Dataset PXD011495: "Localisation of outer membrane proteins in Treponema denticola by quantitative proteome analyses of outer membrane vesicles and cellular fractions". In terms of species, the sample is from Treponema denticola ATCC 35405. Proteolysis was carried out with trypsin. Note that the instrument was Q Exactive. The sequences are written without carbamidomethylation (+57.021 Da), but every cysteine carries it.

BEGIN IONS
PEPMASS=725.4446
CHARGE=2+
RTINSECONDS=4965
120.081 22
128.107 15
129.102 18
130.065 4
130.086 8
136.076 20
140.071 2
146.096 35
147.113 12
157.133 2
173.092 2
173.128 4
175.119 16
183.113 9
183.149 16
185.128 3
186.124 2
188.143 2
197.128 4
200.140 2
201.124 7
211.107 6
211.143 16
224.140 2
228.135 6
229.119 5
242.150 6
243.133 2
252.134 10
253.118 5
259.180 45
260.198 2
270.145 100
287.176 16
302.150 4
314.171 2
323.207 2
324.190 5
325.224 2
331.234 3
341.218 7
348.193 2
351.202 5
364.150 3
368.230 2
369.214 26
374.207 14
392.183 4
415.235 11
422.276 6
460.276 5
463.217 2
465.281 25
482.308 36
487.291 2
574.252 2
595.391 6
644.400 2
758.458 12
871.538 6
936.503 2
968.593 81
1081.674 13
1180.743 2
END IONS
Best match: (ac)-LNVLPIYIPPLR
Posterior probability: 70%
Competing matches: other (confidence 30%)
Neutral mass: 1448.875 Da
Assigned peaks: 128.107 (a1), 136.076 (imm. Y), 175.119 (y1), 183.149 (int. LP-CO), 211.143 (int. LP), 242.150 (a2), 252.134 (b2-H2O), 253.118 (b2-NH3), 270.145 (b2), 341.218 (a3), 351.202 (b3-H2O), 368.230 (y3-NH3), 369.214 (b3), 374.207 (int. PIY), 465.281 (y4-NH3), 482.308 (y4), 487.291 (int. LPIY), 595.391 (y5), 758.458 (y6), 871.538 (y7), 1081.674 (y9), 1180.743 (y10)